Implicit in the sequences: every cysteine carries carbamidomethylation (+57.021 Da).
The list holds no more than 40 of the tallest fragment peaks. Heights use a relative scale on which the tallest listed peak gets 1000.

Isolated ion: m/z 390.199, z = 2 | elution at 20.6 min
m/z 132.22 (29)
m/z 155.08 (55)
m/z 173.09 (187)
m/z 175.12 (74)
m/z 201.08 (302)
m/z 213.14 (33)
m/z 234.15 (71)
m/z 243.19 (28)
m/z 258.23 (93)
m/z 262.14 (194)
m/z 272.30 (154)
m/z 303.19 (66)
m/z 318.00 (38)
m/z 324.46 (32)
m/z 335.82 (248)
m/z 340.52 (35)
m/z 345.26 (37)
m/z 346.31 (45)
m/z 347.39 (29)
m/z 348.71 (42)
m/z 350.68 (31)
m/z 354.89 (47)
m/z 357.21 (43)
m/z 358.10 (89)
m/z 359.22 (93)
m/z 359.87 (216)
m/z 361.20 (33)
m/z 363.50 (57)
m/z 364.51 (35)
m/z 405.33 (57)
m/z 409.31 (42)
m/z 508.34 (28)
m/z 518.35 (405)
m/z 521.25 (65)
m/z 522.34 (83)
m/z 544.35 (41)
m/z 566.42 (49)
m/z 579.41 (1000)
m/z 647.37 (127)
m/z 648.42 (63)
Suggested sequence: AEGYLAR [very weak, 25%]; AEGFISR [very weak, 20%]; VTGPYSR [very weak, 15%]
Fragment assignments (top candidate): a2 = 173.09, y1 = 175.12, b2 = 201.08, b3 = 258.23, y4++ = 262.14, y3 = 359.22, y4 = 522.34, y5 = 579.41

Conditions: Source organism: Homo sapiens. Conditions of this sample: material: cerebrospinal fluid; clinical group: pneumococcal meningitis; time: hospital admission, before antibiotics. The protease used was trypsin. Tandem mass spectra were obtained on LTQ Orbitrap by means of CID fragmentation. Expect fragment mass errors of up to 0.5 m/z.